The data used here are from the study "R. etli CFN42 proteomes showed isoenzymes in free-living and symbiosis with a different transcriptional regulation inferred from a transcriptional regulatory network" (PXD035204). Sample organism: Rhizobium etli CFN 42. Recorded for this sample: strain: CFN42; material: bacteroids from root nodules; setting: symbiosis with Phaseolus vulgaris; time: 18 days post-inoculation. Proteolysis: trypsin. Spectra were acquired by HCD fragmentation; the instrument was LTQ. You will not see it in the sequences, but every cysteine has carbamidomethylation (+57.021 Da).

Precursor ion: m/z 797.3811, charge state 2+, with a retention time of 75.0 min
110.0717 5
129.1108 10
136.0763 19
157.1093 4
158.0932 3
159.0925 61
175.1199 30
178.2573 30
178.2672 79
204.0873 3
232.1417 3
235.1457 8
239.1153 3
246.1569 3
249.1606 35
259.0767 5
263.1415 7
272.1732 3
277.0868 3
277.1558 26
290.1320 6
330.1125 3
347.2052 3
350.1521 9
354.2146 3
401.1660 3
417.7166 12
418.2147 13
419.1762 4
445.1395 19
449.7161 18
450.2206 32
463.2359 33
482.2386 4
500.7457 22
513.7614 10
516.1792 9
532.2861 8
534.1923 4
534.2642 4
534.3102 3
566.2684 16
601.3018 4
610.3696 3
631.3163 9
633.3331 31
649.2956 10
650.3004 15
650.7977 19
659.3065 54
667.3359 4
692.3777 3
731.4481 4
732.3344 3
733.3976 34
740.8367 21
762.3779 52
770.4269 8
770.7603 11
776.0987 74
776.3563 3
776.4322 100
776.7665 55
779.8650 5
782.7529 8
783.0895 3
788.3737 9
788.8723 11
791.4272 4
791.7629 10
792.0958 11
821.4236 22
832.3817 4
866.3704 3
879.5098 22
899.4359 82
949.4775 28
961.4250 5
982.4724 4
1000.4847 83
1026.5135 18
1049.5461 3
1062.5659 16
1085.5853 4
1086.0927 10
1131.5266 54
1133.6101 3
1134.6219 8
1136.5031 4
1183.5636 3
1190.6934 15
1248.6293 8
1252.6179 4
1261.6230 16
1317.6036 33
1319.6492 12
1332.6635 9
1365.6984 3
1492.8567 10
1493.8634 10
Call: LYWMTHETNATAR, probability 99%
Modified residues: none | Molecular formula: C70H104N20O21S | Theoretical neutral mass: 1592.7406 Da | Precursor mass error: +4.4 ppm | Intensity explained: 48% | Cleavages seen: 11 of 12 | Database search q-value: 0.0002 | From protein: Probable acetyltransferase protein (RHE_CH02319, Q2K7T7) | Taxon: Rhizobium etli
Assigned peaks: 175.1199 [y1], 246.1569 [y2], 347.2052 [y3], 532.2861 [y5], 633.3331 [y6], 762.3779 [y7], 899.4359 [y8], 450.2206 [y8(2+)], 1000.4847 [y9], 500.7457 [y9(2+)], 1131.5266 [y10], 566.2684 [y10(2+)], 1317.6036 [y11], 659.3065 [y11(2+)], 740.8367 [y12(2+)], 277.1558 [b2], 463.2359 [b3], 832.3817 [b6], 961.4250 [b7], 157.1093 [y1-18], 158.0932 [y1-17], 982.4724 [y9-18], 650.3004 [y11-18(2+)], 650.7977 [y11-17(2+)], 249.1606 [a2], 788.3737 [p-18(2+)], 788.8723 [p-17(2+)], 239.1153 [int(TH)], 350.1521 [int(YW)], 401.1660 [int(WMT-18)], 419.1762 [int(WMT)], 110.0717 [Imm-H], 136.0763 [Imm-Y], 159.0925 [Imm-W]